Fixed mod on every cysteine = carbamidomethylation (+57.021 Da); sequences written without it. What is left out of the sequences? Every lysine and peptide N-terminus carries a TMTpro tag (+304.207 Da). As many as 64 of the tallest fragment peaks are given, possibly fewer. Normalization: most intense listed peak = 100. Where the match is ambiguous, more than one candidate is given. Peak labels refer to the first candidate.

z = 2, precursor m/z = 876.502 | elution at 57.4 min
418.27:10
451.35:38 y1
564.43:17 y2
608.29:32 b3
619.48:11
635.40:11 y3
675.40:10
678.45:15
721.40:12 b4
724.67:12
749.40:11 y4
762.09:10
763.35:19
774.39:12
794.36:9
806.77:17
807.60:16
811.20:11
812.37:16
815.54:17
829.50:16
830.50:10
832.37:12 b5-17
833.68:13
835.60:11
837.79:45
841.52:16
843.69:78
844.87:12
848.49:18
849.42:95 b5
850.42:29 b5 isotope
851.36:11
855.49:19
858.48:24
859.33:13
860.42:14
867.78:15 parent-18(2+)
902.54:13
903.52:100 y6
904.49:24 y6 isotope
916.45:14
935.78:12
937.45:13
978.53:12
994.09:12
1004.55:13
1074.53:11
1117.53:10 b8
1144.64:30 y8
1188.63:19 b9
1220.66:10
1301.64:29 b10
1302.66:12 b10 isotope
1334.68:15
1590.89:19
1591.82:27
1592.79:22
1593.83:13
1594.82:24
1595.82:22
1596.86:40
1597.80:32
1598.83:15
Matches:
- GMDLQPGNALK | 99%
Theoretical neutral mass: 1750.9897 Da | Share of listed intensity explained: 38% | Bonds covered: 7 of 10 | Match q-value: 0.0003 | Species: Homo sapiens | Observed mass: 1750.989 Da

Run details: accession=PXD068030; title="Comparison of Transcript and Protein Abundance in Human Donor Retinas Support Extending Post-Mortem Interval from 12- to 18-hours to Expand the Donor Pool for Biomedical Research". The sample analysed here came from Homo sapiens. Sample conditions: material: retina (macular punch inferior to fovea); mixed in multiplex: post-mortem interval 12 h and 18 h, 7 donors; fraction: high pH fraction 25% acetonitrile. Protease for the digest: trypsin. Spectra were recorded on Orbitrap Eclipse using CID fragmentation. Fragment masses are of low resolution, good to about 0.5 m/z.